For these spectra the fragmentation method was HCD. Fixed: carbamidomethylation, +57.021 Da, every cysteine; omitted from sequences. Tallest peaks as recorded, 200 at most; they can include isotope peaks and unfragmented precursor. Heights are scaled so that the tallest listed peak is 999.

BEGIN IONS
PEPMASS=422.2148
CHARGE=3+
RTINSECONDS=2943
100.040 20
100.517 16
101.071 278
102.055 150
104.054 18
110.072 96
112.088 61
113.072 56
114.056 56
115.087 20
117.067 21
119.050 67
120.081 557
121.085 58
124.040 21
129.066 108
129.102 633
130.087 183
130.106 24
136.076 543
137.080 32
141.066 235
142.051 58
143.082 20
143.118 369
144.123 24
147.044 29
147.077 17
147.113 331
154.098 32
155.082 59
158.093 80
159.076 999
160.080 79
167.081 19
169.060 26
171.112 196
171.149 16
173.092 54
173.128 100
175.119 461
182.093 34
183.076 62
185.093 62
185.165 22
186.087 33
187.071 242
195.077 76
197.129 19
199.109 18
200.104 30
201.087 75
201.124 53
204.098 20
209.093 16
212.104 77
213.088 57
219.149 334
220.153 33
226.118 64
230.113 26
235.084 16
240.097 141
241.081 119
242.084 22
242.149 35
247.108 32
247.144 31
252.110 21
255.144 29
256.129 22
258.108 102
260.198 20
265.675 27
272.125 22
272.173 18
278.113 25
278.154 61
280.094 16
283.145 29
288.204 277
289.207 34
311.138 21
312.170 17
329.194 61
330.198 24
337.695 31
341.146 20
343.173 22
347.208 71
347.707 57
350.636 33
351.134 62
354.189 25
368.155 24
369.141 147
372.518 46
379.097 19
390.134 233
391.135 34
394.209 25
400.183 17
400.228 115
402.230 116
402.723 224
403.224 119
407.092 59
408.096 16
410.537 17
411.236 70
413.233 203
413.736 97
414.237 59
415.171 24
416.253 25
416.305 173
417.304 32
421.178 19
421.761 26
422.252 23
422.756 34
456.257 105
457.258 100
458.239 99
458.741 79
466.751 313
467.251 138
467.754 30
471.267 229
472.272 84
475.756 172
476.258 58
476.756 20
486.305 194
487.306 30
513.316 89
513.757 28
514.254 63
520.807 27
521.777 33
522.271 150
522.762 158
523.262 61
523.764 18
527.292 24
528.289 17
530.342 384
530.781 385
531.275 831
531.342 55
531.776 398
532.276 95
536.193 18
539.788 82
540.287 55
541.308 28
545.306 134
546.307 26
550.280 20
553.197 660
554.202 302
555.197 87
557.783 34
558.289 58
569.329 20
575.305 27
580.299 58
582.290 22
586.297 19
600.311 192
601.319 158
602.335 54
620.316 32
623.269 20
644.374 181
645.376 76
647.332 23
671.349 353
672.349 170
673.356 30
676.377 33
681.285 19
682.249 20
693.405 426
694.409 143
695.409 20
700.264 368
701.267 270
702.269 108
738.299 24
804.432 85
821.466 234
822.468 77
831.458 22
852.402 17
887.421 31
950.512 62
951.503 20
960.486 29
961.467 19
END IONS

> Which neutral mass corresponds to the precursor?
It is 1263.623 Da, since (m/z − 1.00728) × 3 gives that value.

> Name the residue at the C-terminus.
R, that is, arginine.

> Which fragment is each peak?
175.119,y1
288.204,y2
416.305,y3
530.342,y4
265.675,y4^2+
693.405,y5
347.208,y5^2+
821.466,y6
411.236,y6^2+
950.512,y7
475.756,y7^2+
539.788,y8^2+
575.305,y9^2+
187.071,b2
158.093,y1-NH3
513.316,y4-NH3
676.377,y5-NH3
804.432,y6-NH3
402.723,y6-NH3^2+
466.751,y7-H2O^2+
530.781,y8-H2O^2+
531.275,y8-NH3^2+
169.060,b2-H2O
159.076,a2
101.071,imm(Q)
102.055,imm(E)
112.088,imm(R-NH3)
136.076,imm(Y)
137.080,imm(Y) isotope
160.080,a2 isotope
289.207,y2 isotope
347.707,y5^2+ isotope
403.224,y6-NH3^2+ isotope
417.304,y3 isotope
467.251,y7-H2O^2+ isotope
467.754,y7-H2O^2+ 2nd isotope
476.258,y7^2+ isotope
476.756,y7^2+ 2nd isotope
531.342,y4 isotope
531.776,y8-NH3^2+ isotope
532.276,y8-NH3^2+ 2nd isotope
540.287,y8^2+ isotope
694.409,y5 isotope
695.409,y5 2nd isotope
822.468,y6 isotope

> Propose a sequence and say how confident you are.
- DAQEQYNKLR	0.99

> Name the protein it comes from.
Protein diaphanous homolog 1 (DIAPH1, O60610), residues 1096 to 1105.

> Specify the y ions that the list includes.
y1, y2, y3, y4, y5, y6, y7, y8 and y9.